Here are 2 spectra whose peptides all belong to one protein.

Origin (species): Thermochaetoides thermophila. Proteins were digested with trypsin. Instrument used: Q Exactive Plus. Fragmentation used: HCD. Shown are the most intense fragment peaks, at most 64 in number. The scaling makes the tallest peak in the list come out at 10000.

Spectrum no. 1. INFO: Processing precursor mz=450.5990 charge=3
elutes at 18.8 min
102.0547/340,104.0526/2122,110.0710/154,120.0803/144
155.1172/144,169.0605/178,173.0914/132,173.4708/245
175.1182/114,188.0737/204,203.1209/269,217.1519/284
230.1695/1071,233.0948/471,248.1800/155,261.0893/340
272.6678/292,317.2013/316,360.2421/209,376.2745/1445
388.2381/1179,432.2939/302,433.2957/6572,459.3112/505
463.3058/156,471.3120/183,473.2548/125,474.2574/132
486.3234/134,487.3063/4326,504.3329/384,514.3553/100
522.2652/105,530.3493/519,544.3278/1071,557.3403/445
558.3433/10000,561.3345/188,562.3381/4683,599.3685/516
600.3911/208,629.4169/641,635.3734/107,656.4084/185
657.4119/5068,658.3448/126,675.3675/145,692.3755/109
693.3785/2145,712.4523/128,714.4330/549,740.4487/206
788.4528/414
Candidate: [+229.1629]-SAVAVMEGK[+229.1629] (99%)
Fragment annotation: y1 = 376.2745 | y2 = 433.2957 | y2(2+) = 217.1519 | y3 = 562.3381 | y4 = 693.3785 | b1 = 317.2013 | b2 = 388.2381 | b3 = 487.3063 | b4 = 558.3433 | b5 = 657.4119 | b6 = 788.4528 | y3-H2O = 544.3278 | y3-H2O(2+) = 272.6678 | y4-H2O = 675.3675 | a2 = 360.2421 | a3 = 459.3112 | a4 = 530.3493 | a5 = 629.4169 | internal ME-CO = 233.0948 | internal ME = 261.0893 | imm. E = 102.0547 | imm. M = 104.0526 | intact tag = 230.1695

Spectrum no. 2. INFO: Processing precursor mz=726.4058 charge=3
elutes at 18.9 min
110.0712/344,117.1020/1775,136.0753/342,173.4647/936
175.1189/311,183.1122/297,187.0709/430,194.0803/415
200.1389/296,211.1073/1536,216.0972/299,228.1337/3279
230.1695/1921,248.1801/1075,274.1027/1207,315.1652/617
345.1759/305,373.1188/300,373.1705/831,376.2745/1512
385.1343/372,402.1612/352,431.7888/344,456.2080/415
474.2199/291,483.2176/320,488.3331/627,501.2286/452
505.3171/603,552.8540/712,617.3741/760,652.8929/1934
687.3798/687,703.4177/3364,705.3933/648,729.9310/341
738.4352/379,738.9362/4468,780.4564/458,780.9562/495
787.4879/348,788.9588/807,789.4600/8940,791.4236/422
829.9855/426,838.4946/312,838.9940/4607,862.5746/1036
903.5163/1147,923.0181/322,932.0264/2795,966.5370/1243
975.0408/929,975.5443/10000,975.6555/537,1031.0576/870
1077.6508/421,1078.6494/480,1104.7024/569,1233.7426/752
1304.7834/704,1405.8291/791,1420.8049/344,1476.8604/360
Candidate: VQSGEVTATAEEIK[+229.1629]EK[+229.1629] (99%)
Fragment annotation: y1 = 376.2745 | y2 = 505.3171 | y3 = 862.5746 | y3(2+) = 431.7888 | y4 = 975.6555 | y4(2+) = 488.3331 | y5 = 1104.7024 | y5(2+) = 552.8540 | y6 = 1233.7426 | y6(2+) = 617.3741 | y7 = 1304.7834 | y7(2+) = 652.8929 | y8 = 1405.8291 | y8(2+) = 703.4177 | y9 = 1476.8604 | y9(2+) = 738.9362 | y10(2+) = 789.4600 | y11(2+) = 838.9940 | y12(2+) = 903.5163 | y13(2+) = 932.0264 | y14(2+) = 975.5443 | b2 = 228.1337 | b3 = 315.1652 | b5 = 501.2286 | y9-H2O(2+) = 729.9310 | y10-H2O(2+) = 780.4564 | y11-H2O(2+) = 829.9855 | y13-H2O(2+) = 923.0181 | y14-H2O(2+) = 966.5370 | y15-NH3(2+) = 1031.0576 | b2-NH3 = 211.1073 | b5-H2O = 483.2176 | a2 = 200.1389 | internal GE = 187.0709 | internal QS = 216.0972 | internal SGE = 274.1027 | internal TATA = 345.1759 | internal SGEV = 373.1705 | internal QSGE = 402.1612 | intact tag = 230.1695 | y10-H2O(2+) M+1 = 780.9562

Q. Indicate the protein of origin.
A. Iron-sulfur cluster biogenesis chaperone, mitochondrial (CTHT_0033740, G0S5V3, Chaetomium thermophilum).

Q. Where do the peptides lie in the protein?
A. SAVAVMEGK (53-61), VQSGEVTATAEEIKEK (613-628).

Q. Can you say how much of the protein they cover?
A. 4%, that is 25 of 663 residues.